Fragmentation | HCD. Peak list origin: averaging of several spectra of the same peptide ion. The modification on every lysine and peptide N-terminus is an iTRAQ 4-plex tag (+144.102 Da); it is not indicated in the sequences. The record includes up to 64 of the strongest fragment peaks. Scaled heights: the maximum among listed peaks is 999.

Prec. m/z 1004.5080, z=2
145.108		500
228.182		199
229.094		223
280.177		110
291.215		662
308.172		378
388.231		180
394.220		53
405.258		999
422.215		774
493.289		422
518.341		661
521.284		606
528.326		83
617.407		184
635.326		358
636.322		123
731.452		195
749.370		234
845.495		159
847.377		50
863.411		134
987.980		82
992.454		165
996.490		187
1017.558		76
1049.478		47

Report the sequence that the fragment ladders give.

Converting the precursor at m/z 1004.5080 (2+) to neutral mass gives 2007.001 Da.

y ladder (C-terminus first), start = water + proton (19.018):
y1 291.215: +272.197 = K(+144.10)
y2 405.258: +114.043 = N
y3 518.341: +113.083 = L/I
y4 617.407: +99.066 = V
y5 731.452: +114.045 = N
y6 845.495: +114.043 = N
Difference between MH+ and the last y ion: 1162.51 = an unread stretch

Series: b; read from: N-terminus; start: a proton (1.007):
b1 308.172: +307.165 = Y with the terminal +144.10
b2 422.215: +114.043 = N
b3 521.284: +99.069 = V
b4 635.326: +114.042 = N
b5 749.370: +114.044 = N
b6 863.411: +114.041 = N
b7 992.454: +129.043 = E
b8 1049.478: +57.024 = G

Between the cleavages of b 1049.478 and y 845.495, by the precursor mass: 114.04 = N

With a calculated mass of 2007.001 Da, YNVNNNEGNNNVINK is the matched peptide. Telling L from I takes more than these masses.

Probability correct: 99%
Peak identities:
tag ion: 145.108
int. NN: 229.094
a1: 280.177
y1: 291.215
b1: 308.172
y2-17: 388.231
a2: 394.220
y2: 405.258
b2: 422.215
a3: 493.289
y3: 518.341
b3: 521.284
y4: 617.407
b4: 635.326
b4 13C: 636.322
y5: 731.452
b5: 749.370
y6: 845.495
b6: 863.411
b7: 992.454
b8: 1049.478